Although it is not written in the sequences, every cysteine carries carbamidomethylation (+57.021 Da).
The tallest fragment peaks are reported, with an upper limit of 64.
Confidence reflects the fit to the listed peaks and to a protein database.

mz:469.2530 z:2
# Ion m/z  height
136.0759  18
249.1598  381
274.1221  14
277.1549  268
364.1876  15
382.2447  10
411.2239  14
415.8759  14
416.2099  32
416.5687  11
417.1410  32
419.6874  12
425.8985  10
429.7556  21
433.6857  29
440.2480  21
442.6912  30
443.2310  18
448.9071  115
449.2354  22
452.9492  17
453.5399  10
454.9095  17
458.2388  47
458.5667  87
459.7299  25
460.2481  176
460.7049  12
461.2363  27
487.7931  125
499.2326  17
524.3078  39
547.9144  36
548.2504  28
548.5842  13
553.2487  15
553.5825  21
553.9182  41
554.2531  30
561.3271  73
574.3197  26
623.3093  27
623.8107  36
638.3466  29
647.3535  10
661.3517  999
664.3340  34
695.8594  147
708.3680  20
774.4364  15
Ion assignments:
m/z 461.2363: y4
m/z 574.3197: y5
m/z 661.3517: y6
m/z 774.4364: y7
m/z 277.1549: b2
m/z 364.1876: b3
m/z 249.1598: a2
m/z 460.2481: prec-H2O 2+
m/z 136.0759: immonium Y
Best match: YISLENAK (confidence 95%)
Mods: none
Formula: C42H68N10O14
Calculated mass: 936.4916 Da
Matched intensity: 59%
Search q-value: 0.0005
From protein: UDP-N-acetylglucosamine--N-acetylmuramyl-(pentapeptide) pyrophosphoryl-undecaprenol N-acetylglucosamine transferase (murG, P65481)
Residues: 66-73
Protein's organism: Staphylococcus aureus
Measured neutral mass: 936.491 Da

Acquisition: Sample from Staphylococcus aureus. Recorded for this sample: strain: USA300 JE2; material: cells; medium: tryptic soy agar with 100 mM MgCl2; time: 24 h growth; extract: streptavidin enrichment of probe-labelled proteins. The proteins had been digested by trypsin. Fragmentation: CID; instrument: LTQ Orbitrap.